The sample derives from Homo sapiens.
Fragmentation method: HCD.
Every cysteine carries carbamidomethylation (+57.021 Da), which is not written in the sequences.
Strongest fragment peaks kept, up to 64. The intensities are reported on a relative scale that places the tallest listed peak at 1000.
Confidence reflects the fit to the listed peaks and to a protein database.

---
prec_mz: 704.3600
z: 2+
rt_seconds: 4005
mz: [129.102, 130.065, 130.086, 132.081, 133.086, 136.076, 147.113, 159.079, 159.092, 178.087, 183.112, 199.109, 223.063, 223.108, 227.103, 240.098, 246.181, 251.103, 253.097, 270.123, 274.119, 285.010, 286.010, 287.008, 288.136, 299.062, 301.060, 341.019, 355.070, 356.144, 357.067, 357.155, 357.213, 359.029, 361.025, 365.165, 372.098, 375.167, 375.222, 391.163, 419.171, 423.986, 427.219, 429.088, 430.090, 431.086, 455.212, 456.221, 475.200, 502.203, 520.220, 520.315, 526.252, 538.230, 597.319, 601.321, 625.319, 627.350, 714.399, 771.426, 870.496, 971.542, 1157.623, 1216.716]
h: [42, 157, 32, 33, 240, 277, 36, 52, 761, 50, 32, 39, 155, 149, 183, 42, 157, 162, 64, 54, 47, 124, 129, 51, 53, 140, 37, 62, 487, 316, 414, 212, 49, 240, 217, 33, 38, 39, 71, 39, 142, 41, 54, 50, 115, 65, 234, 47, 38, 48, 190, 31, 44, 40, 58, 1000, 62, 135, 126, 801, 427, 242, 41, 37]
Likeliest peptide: YSWTVGLPEEVK - 99%
Modifications: none | Formula: C66H98N14O20 | Calculated mass: 1406.7082 Da | Mass error: -1.9 ppm | Explained intensity: 62% | Cleavages seen: 9 of 11 | From protein: ADP-ribosylation factor-binding protein GGA1 (GGA1, Q9UJY5) | Taxon: Homo sapiens | Precursor neutral mass: 1406.705 Da
Labelled peaks: y(1) +K 147.113 | y(2) +V 246.181 | y(3) +E 375.222 | y(5) +PE 601.321 | y(6) +L 714.399 | y(7) +G 771.426 | y(8) +V 870.496 | y(9) +T 971.542 | y(10) +W 1157.623 | b(2) +YS 251.103 | b(4) +WT 538.230 | y(1)-18 129.102 | y(1)-17 130.086 | y(3)-18 357.213 | b(3)-18 419.171 | b(4)-18 520.220 | a(2) 223.108 | int. PE-28 199.109 | int. PE 227.103 | int. WT-18 270.123 | int. SW 274.119 | int. WT 288.136 | int. PEE 356.144 | int. SWT-18 357.155 | int. SWT 375.167 | int. PEEV 455.212 | imm. Y 136.076 | imm. W 159.092